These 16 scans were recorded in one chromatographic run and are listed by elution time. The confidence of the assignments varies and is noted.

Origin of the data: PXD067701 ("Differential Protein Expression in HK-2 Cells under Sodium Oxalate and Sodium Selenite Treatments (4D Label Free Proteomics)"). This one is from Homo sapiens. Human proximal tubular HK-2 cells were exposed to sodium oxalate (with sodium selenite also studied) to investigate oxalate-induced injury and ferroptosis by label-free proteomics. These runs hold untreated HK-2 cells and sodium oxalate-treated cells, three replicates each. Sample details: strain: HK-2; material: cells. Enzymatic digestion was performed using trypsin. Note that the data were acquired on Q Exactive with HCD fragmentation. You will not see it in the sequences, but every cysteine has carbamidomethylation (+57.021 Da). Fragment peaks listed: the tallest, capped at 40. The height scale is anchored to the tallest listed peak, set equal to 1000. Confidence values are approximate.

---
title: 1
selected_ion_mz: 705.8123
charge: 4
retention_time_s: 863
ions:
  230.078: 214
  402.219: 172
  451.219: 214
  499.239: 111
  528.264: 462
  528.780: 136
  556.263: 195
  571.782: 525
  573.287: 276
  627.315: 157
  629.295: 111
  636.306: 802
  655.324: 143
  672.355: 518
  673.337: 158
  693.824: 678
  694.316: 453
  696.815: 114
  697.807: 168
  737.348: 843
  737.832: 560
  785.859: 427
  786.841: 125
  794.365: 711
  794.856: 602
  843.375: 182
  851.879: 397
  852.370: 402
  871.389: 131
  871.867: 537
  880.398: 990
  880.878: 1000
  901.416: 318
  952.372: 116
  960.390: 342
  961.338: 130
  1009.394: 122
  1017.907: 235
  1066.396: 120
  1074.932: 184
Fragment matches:
230.078 internal-ND
402.219 b3
451.219 b8(2+)
499.239 b4-17
528.264 y8(2+)
556.263 b5-17
571.782 y9(2+)
573.287 b5
636.306 y10(2+)
655.324 b6-17
672.355 b6
693.824 y11(2+)
737.348 y12(2+)
794.365 y13(2+)
851.879 y14(2+)
871.389 y15-18(2+)
871.867 y15-17(2+)
880.398 y15(2+)
901.416 b8
960.390 y16(2+)
1009.394 y17-17(2+)
1017.907 y17(2+)
1066.396 y18-17(2+)
1074.932 y18(2+)
Candidate: KLCNGVNDCGDNSDESPQQNCRPR, 0.90
Formula: C107H174N40O44S3
Precursor error: +15.3 ppm
Cleavages seen: 13 of 23
Source protein: Low-density lipoprotein receptor-related protein 4 (LRP4, O75096)

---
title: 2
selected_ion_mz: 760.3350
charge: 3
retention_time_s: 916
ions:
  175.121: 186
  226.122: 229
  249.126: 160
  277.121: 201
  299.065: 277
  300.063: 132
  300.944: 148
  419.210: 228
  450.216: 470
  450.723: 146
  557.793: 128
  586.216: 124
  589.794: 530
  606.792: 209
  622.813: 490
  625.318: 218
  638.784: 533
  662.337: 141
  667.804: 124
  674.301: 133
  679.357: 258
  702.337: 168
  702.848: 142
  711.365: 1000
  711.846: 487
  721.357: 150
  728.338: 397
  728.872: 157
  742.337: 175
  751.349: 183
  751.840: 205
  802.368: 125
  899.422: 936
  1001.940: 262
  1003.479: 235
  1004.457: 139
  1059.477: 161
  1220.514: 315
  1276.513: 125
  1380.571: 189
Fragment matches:
175.121 y1
249.126 a2
277.121 b2
450.216 y8(2+)
802.368 y7
899.422 y8
1001.940 y17(2+)
1004.457 b8
1059.477 y9
1220.514 b10
1380.571 b11
Candidate: FEEQNRAESECPGMNTHSR, 0.90
Formula: C90H139N31O35S2
Precursor error: +14.9 ppm
Cleavages seen: 6 of 18
Source protein: Microphthalmia-associated transcription factor (MITF, O75030)

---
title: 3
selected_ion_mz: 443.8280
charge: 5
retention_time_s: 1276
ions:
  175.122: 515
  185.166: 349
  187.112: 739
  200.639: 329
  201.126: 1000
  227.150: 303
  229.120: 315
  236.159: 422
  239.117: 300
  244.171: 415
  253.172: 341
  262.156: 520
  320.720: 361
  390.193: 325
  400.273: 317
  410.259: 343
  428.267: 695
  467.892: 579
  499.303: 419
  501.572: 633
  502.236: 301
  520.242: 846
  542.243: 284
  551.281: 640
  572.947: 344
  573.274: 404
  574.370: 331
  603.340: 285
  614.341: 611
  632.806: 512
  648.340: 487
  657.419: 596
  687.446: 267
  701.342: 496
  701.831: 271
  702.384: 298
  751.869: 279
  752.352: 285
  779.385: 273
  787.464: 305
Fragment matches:
175.122 y1
253.172 b2-17
262.156 y2
390.193 y6(2+)
400.273 a4
410.259 b4-18
428.267 b4
467.892 y11(3+)
499.303 b5
501.572 y12(3+)
502.236 y4-18
520.242 y4
572.947 y14(3+)
614.341 b6
632.806 y10(2+)
648.340 y5
701.342 y18(3+)
751.869 y12(2+)
779.385 y6
Candidate: LRGTADVTHDLQEMKEESR, 0.99
Formula: C90H151N29O34S
Precursor error: +15.2 ppm
Cleavages seen: 12 of 18
Source protein: Solute carrier family 2, facilitated glucose transporter member 1 (SLC2A1, P11166)

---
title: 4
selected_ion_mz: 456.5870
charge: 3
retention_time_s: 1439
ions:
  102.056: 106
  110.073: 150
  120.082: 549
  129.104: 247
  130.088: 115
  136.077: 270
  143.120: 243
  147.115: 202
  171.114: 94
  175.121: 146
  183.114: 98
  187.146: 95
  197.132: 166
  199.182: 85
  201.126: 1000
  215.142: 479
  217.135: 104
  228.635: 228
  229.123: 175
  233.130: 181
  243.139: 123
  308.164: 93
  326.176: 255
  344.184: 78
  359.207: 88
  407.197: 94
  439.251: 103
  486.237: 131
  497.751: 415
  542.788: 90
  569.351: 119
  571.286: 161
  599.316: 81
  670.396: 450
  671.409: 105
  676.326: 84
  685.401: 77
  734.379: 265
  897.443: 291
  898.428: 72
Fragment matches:
102.056 immonium E
110.073 immonium H
143.120 a2
171.114 b2
175.121 y1
407.197 y7(2+)
486.237 y9(2+)
599.316 y11(2+)
676.326 y6
Candidate: GLLLTGHEDGTVR, 0.90
Formula: C58H98N18O20
Precursor error: +13.6 ppm
Cleavages seen: 5 of 12
Source protein: Lethal(2) giant larvae protein homolog 1 (LLGL1, Q15334)

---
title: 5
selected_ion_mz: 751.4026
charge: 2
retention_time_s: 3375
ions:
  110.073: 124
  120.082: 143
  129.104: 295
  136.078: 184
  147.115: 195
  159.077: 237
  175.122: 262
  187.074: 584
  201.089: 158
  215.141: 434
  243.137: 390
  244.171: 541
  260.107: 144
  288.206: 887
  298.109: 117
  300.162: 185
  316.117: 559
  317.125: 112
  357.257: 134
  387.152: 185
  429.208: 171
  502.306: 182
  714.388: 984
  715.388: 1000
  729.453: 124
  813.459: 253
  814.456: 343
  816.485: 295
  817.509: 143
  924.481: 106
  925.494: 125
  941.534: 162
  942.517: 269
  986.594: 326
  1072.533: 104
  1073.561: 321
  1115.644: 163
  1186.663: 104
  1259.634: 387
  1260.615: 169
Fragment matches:
129.104 y1-18
147.115 y1
159.077 a2
187.074 b2
244.171 y2
298.109 b3-18
316.117 b3
357.257 y3
387.152 b4
729.453 y7
816.485 y8
986.594 y10
1115.644 y11
1186.663 y12
Candidate: DAEAEGLSGTTLLPK, 0.99
Formula: C64H108N16O25
Precursor error: +15.6 ppm
Cleavages seen: 9 of 14
Source protein: Prenylated Rab acceptor protein 1 (RABAC1, Q9UI14)

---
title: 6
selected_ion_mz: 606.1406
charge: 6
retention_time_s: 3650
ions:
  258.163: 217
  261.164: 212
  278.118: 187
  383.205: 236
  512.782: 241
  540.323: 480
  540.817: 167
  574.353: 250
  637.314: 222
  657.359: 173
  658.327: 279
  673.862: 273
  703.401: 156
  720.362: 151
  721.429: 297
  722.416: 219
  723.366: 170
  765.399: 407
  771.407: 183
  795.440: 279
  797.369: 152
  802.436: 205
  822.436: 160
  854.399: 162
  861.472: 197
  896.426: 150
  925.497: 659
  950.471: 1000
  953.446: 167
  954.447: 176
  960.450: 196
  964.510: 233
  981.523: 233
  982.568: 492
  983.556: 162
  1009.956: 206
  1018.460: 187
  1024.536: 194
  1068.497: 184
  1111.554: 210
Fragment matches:
383.205 y6(2+)
657.359 b12(2+)
765.399 y6
Candidate: GHTEVIVPHLTESYNSHRDPPEEEIPFCTLK, 0.60; alternatively another sequence or form, 0.40

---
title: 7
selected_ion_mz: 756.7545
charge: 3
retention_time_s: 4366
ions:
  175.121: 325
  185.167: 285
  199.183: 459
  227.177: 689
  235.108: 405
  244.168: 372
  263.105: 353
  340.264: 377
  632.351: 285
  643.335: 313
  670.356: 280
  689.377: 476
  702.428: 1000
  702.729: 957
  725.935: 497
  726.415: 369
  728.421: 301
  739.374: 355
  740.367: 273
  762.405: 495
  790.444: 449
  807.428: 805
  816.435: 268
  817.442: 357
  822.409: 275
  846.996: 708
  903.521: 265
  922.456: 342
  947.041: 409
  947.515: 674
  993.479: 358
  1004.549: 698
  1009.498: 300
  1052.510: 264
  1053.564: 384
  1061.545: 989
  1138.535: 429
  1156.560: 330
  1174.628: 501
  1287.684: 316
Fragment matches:
790.444 y13(2+)
846.996 y14(2+)
903.521 y15(2+)
947.041 y16(2+)
1004.549 y17(2+)
1061.545 b18(2+)
Candidate: YPDSILEHQIQVRPFNALK, 0.90
Formula: C104H162N28O29
Precursor error: +15.6 ppm
Cleavages seen: 6 of 18
Source protein: DNA replication licensing factor MCM4 (MCM4, P33991)

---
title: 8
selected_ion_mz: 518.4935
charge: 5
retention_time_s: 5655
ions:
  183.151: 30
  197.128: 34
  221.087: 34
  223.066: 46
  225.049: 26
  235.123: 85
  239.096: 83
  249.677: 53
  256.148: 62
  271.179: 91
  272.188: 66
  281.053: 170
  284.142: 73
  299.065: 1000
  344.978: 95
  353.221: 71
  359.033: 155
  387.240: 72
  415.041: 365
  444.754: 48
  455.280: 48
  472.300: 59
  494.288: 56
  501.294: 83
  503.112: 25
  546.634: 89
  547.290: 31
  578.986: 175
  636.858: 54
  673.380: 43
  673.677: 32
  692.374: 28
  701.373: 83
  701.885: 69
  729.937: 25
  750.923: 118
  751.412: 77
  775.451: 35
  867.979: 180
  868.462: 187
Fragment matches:
387.240 y6(2+)
444.754 y7(2+)
455.280 b4-17
472.300 b4
494.288 y8(2+)
546.634 y14(3+)
578.986 y15(3+)
636.858 y11(2+)
692.374 y12-18(2+)
701.373 y12(2+)
750.923 y13(2+)
867.979 y15(2+)
Candidate: FKPVVPWPHVEGVEVDLESIRR, 0.90
Formula: C120H186N32O32
Precursor error: +15.4 ppm
Cleavages seen: 9 of 21
Source protein: N-acetylgalactosaminyltransferase 7 (GALNT7, Q86SF2)

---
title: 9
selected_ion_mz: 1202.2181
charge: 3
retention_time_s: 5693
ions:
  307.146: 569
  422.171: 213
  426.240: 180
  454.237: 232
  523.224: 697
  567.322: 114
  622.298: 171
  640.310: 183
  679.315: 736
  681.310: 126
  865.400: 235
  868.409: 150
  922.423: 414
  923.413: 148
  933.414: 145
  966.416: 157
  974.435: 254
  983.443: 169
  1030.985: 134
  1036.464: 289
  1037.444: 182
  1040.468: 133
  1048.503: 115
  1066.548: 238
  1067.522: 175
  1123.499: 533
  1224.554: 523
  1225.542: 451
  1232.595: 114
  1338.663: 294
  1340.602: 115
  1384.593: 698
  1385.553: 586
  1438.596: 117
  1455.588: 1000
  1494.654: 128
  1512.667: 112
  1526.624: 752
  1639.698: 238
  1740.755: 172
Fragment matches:
307.146 y2
422.171 y3
426.240 a5
454.237 b5
523.224 y4
622.298 y5
640.310 b6
679.315 y6
865.400 y7
868.409 b8
922.423 y8
974.435 b18-18(2+)
983.443 b18(2+)
1030.985 b19-18(2+)
1036.464 y9
1123.499 y10
1224.554 y11
1232.595 b11
1384.593 y12
1438.596 y13-17
1455.588 y13
1526.624 y14
1639.698 y15
1740.755 y16
Candidate: GEGPIWLDNLHCTGNEATLAACTSNGWGVTDCK, 0.99
Formula: C151H230N44O53S3
Precursor error: +14.1 ppm
Cleavages seen: 19 of 32
Source protein: Lysyl oxidase homolog 2 (LOXL2, Q9Y4K0)

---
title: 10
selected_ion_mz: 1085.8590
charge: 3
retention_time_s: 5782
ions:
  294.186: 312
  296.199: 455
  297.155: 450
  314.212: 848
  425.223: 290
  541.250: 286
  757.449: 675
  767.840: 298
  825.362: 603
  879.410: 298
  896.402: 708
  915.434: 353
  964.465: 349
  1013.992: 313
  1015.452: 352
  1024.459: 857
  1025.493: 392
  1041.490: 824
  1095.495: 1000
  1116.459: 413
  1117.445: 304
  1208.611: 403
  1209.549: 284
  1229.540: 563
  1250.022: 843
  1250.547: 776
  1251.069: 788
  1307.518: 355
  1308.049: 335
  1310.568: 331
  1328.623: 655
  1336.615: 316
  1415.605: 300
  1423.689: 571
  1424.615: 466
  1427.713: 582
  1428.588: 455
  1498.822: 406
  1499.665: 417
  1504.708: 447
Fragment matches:
294.186 y2
296.199 b3-18
314.212 b3
425.223 y3
757.449 b7
879.410 b16(2+)
964.465 b18(2+)
1013.992 b19(2+)
1116.459 y8
1229.540 y9
1250.022 y21(2+)
1310.568 y10-18
1328.623 y10
Candidate: LVTISKDPYEACDGAHAVVICTEWDMFK, 0.90
Formula: C144H219N35O45S3
Precursor error: +14.3 ppm
Cleavages seen: 8 of 27
Source protein: UDP-glucose 6-dehydrogenase (UGDH, O60701)

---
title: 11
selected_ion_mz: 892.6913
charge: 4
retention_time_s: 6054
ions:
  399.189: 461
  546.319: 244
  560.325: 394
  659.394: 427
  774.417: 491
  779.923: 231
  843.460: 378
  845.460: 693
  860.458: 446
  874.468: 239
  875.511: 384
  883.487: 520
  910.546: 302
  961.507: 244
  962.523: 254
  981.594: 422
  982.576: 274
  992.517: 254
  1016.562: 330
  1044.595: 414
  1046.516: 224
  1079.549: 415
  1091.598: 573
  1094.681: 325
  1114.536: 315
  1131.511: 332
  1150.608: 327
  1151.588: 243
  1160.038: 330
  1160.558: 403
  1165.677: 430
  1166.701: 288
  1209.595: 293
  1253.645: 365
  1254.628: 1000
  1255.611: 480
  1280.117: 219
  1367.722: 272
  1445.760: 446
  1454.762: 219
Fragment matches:
560.325 y5
659.394 y6
774.417 y7
845.460 y8
992.517 y9
1079.549 y10
1150.608 y11
1160.038 b21(2+)
1209.595 b22(2+)
1255.611 b11
1280.117 b24-17(2+)
Candidate: VQFQINSHATEWSPSHPGEDAVASFADVGWVAK, 0.90
Formula: C161H231N43O50
Precursor error: +14.2 ppm
Cleavages seen: 9 of 32
Source protein: Mitochondrial fission regulator 1 (MTFR1, Q15390)

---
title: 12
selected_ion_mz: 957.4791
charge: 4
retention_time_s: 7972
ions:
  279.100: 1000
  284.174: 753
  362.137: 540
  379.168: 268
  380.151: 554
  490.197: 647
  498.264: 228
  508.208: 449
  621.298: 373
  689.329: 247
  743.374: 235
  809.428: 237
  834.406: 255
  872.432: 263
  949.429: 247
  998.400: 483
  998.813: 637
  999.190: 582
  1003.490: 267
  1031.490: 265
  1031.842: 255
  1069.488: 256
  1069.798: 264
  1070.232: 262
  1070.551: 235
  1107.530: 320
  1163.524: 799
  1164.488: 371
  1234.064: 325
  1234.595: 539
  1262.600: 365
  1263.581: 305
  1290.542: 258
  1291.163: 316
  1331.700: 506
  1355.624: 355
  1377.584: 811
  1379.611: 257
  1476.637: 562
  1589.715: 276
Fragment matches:
279.100 b2
284.174 y2
362.137 b3-18
380.151 b3
490.197 b4-18
508.208 b4
621.298 b5
743.374 y6
834.406 b7
872.432 y7
1031.490 y27(3+)
1234.064 y21(2+)
1377.584 y11
1476.637 y12
1589.715 y13
Candidate: DYTQINVGNLELSANHNILQIVDVCMESEKDHK, 0.90
Formula: C162H260N46O57S2
Precursor error: +14.9 ppm
Cleavages seen: 13 of 32
Source protein: Probable ATP-dependent RNA helicase DDX17 (DDX17, Q92841)

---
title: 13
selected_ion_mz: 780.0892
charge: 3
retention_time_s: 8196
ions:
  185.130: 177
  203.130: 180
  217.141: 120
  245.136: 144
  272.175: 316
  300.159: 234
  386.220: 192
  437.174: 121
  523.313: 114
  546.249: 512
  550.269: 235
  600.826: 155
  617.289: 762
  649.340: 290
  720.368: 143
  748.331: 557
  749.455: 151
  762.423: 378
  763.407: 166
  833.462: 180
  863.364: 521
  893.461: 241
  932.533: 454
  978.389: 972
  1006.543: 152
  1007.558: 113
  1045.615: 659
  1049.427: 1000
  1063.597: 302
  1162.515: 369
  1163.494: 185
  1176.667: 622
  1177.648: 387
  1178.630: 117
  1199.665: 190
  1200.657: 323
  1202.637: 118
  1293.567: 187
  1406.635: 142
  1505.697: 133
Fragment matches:
523.313 y10-18(2+)
749.455 y7
1045.615 y10-18
1049.427 b9
1063.597 y10
1162.515 b10
Candidate: QKPGHPECDILTNVFAILSAK, 0.60; alternatively another sequence or form, 0.40

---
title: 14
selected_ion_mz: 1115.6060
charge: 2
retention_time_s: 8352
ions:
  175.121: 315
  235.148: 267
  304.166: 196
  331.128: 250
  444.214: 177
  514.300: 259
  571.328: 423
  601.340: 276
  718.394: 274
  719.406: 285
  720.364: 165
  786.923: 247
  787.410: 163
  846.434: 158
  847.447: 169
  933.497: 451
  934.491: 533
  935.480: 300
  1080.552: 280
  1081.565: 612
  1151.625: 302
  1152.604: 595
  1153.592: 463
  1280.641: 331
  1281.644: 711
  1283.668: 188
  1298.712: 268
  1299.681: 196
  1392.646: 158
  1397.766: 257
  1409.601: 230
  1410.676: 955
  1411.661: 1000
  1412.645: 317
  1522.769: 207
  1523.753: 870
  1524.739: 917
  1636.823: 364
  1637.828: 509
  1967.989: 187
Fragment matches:
175.121 y1
304.166 y2
601.340 y5
1298.712 y11
1397.766 y12
Candidate: IMQEAFLVQEVVELPVTER, 0.90
Formula: C100H164N24O31S
Precursor error: +11.6 ppm
Cleavages seen: 5 of 18
Source protein: TBC1 domain family member 10A (TBC1D10A, Q9BXI6)

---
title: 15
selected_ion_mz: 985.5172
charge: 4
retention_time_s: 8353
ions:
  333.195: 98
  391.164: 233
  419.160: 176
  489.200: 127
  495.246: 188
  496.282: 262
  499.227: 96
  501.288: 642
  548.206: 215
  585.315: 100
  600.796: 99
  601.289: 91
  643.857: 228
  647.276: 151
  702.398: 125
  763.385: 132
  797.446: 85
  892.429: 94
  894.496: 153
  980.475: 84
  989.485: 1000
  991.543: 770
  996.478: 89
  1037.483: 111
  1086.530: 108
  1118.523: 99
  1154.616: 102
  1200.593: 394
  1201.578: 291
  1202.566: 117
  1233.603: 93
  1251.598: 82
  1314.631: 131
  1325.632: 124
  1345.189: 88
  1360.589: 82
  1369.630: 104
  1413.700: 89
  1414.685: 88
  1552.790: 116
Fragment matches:
496.282 y9(2+)
797.446 y7
894.496 y8
991.543 y9
1154.616 y10
1251.598 b13
Candidate: SGALGSSQSDFLTPPVGGAPWAVATTVVMYPPPPPPPHR, 0.60; alternatively another sequence or form, 0.40

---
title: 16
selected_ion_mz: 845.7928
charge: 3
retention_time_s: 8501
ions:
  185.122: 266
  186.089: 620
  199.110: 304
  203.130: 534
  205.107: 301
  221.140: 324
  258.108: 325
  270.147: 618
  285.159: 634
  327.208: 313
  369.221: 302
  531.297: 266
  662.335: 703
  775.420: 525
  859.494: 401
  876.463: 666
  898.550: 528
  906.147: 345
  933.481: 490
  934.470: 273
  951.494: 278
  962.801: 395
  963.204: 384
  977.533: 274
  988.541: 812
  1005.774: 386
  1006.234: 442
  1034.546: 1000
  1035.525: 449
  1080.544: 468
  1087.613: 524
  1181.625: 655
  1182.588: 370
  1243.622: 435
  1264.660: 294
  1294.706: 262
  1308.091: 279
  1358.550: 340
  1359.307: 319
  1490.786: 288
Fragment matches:
186.089 b2
285.159 b3
327.208 internal-QVV
531.297 y4
662.335 y5
775.420 y6
876.463 y7
977.533 y8
1034.546 y9
1181.625 y10
1294.706 y11
1490.786 y13
Candidate: GQVVGFISQEPVLFGTTIMENIR, 0.90
Formula: C114H183N29O34S
Precursor error: +14.3 ppm
Cleavages seen: 11 of 22
Source protein: Mitochondrial potassium channel ATP-binding subunit (ABCB8, Q9NUT2)
Another precursor seems to contribute: TPAVEGLTEAEEEELRAELTKVEEEIVTLR [z=4] - b2 199.110, b3 270.147, y7 859.494, y8 988.541, y9 1087.613